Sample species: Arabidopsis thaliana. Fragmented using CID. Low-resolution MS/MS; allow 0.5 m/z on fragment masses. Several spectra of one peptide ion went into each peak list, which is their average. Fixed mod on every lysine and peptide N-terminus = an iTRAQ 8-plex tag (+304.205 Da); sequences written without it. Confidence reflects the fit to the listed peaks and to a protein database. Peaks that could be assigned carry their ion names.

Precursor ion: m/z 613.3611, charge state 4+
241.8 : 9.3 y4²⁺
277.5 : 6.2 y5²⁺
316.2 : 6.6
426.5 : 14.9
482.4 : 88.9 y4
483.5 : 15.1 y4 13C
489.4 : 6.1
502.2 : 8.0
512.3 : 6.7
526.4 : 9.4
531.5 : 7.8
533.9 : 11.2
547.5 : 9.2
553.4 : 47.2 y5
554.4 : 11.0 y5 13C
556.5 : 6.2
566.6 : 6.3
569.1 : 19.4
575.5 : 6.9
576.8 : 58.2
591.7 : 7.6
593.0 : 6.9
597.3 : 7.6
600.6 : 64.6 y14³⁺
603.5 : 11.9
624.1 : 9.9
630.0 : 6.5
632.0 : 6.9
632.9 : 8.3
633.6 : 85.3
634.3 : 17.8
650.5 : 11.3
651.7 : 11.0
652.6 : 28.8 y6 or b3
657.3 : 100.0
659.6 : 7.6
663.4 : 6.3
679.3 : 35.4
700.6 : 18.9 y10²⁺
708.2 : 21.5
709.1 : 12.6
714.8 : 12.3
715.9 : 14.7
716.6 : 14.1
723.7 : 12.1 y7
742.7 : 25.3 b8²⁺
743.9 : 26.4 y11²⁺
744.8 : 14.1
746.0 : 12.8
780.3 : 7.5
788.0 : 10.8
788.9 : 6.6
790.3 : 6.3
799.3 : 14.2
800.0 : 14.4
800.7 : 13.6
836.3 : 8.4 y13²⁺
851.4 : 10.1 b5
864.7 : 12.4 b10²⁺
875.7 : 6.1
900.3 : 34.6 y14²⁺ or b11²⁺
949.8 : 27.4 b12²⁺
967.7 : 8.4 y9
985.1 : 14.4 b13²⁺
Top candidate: SFLQAISKDEAVAPPLR
ID confidence: 0.99
Mods: only the fixed ones
Formula: C97[13C]14H184N28[15N]2O31
Share of listed intensity explained: 40%
From protein: Eukaryotic translation initiation factor 3 subunit H (TIF3H1, Q9C5Z2)